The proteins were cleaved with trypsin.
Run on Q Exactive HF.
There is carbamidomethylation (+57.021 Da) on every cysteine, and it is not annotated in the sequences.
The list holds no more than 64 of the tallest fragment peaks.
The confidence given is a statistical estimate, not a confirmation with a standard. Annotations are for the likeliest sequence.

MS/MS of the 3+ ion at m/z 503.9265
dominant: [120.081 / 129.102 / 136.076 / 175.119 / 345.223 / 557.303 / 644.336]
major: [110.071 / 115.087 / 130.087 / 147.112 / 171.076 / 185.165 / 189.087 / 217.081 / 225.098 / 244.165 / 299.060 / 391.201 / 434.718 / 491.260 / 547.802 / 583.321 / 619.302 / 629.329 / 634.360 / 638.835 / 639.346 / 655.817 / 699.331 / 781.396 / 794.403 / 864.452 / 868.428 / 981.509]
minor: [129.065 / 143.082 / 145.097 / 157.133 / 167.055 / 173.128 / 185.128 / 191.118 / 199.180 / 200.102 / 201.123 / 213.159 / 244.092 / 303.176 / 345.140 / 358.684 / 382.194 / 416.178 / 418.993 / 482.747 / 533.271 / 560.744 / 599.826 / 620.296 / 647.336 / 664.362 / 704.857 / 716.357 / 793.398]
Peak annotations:
| m/z | ion |
|---|---|
| 175.119 | y1 +R |
| 345.223 | y3 +LG |
| 557.303 | y5 +PD |
| 644.336 | y6 +S |
| 781.396 | y7 +H |
| 391.201 | y7++ |
| 868.428 | y8 +S |
| 434.718 | y8++ |
| 981.509 | y9 +L |
| 491.260 | y9++ |
| 547.802 | y10++ +I |
| 583.321 | y11++ +A |
| 704.857 | y13++ +DQ |
| 217.081 | b2 +TD |
| 345.140 | b3 +Q |
| 416.178 | b4 +A |
| 382.194 | y7-H2O++ |
| 482.747 | y9-NH3++ |
| 638.835 | y12-NH3++ |
| 189.087 | a2 |
| 110.071 | H immonium |
Hits:
* TDQAILSHSPDLGR, probability 99%
Modified residues: none | Cleavages seen: 11 of 13 | Observed mass: 1508.758 Da